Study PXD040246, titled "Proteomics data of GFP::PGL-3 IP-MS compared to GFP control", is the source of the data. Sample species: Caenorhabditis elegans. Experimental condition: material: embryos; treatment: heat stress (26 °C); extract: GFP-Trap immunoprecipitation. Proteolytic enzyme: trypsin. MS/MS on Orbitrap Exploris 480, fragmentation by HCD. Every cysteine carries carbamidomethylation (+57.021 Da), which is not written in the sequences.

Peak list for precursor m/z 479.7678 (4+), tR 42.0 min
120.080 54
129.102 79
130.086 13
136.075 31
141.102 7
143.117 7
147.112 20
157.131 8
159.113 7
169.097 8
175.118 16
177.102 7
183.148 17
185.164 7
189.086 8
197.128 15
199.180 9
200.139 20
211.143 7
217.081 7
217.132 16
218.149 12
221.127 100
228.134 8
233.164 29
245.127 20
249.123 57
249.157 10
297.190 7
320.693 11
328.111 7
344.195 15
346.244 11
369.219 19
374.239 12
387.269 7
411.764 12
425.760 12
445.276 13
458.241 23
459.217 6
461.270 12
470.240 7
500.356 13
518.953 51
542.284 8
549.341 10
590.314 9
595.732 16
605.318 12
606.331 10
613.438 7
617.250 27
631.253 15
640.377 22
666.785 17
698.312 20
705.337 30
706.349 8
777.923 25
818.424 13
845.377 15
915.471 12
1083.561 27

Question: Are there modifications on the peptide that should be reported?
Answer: No, nothing to report.

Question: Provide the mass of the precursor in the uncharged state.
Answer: In daltons, 1915.042, from (m/z − 1.00728) × 4.

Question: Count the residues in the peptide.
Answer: Number of residues: 17.

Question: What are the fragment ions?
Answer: 147.112 [y_1]; 346.244 [y_3]; 461.270 [y_4]; 590.314 [y_5]; 705.337 [y_6]; 818.424 [y_7]; 915.471 [y_8]; 458.241 [y_8(2+)]; 1083.561 [y_10]; 542.284 [y_10(2+)]; 777.923 [y_14(2+)]; 518.953 [y_14(3+)]; 249.123 [b_2]; 606.331 [b_5]; 129.102 [y_1-H2O]; 130.086 [y_1-NH3]; 344.195 [b_3-H2O]; 221.127 [a_2]; 141.102 [int(PA-CO)]; 169.097 [int(PA)]; 183.148 [int(IP-CO)]; 200.139 [int(AK)]; 211.143 [int(IP)]; 217.132 [int(PF-CO)]; 245.127 [int(PF)]; 297.190 [int(KPA)]; 640.377 [int(PFVKPA)]; 120.080 [imm F]

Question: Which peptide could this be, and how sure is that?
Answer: TFIPFVKPAPIDEDAKK
Confidence in the match: secure, 98%

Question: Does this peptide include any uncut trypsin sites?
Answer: Yes; the enzyme missed 1, after K16.